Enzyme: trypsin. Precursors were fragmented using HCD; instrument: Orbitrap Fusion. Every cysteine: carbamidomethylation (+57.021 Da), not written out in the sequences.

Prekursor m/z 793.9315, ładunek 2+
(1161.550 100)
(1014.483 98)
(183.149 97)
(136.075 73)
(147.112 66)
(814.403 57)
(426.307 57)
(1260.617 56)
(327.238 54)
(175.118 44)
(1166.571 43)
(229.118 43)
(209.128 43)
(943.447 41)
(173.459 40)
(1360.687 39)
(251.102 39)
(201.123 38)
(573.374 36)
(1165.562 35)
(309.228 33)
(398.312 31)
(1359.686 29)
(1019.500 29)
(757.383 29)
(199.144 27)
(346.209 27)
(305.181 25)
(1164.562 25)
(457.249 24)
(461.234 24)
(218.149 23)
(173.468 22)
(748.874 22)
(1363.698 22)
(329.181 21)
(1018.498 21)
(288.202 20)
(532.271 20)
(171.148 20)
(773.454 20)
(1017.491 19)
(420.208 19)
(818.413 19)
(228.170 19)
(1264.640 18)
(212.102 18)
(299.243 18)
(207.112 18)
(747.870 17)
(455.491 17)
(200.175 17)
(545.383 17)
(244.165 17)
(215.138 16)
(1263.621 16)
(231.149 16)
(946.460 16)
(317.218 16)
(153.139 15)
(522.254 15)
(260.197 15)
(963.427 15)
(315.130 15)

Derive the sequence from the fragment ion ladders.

Converting the precursor at m/z 793.9315 (2+) to neutral mass gives 1585.848 Da.

y ions: C-terminus first, starting mass water plus a proton (19.018):
y1 147.112: +128.094 = K
y2 218.149: +71.037 = A
y3 346.209: +128.060 = Q
y4 461.234: +115.025 = D
y5 532.271: +71.037 = A
y7 757.383: +225.112 = tentatively P + Q, order unknown
y8 814.403: +57.020 = G
y9 943.447: +129.044 = E
y10 1014.483: +71.036 = A
y11 1161.550: +147.067 = F
y12 1260.617: +99.067 = V
y13 1359.686: +99.069 = V
Gap between the last y ion and the whole peptide (MH+): 227.17 = tentatively K + V, order unknown

Reading from the N-terminal end, the b series starts at a proton (1.007):
b2 228.170: +227.163 = tentatively K + V, order unknown
b3 327.238: +99.068 = V
b4 426.307: +99.069 = V
b5 573.374: +147.067 = F
b7 773.454: +200.080 = tentatively A + E, order unknown

These singly charged ions give only part of the sequence: [227.163 Da]VVFAEG[225.112 Da]ADQAK.

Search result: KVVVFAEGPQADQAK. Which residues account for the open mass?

- KV: calculated 227.163, observed 227.163
- PQ: calculated 225.111, observed 225.112
Total: 1585.846 Da calculated, 1585.848 Da from the precursor.

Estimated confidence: confident
Ions assigned:
- 147.112: y1
- 171.148: int(VV-CO)
- 199.144: int(VV)
- 200.175: a2
- 201.123: y2-NH3
- 218.149: y2
- 228.170: b2
- 299.243: a3
- 309.228: b3-H2O
- 315.130: int(QAD)
- 327.238: b3
- 329.181: y3-NH3
- 346.209: y3
- 398.312: a4
- 426.307: b4
- 461.234: y4
- 532.271: y5
- 545.383: a5
- 573.374: b5
- 757.383: y7
- 773.454: b7
- 814.403: y8
- 943.447: y9
- 1014.483: y10
- 1161.550: y11
- 1260.617: y12
- 1359.686: y13
- 1360.687: y13 M+1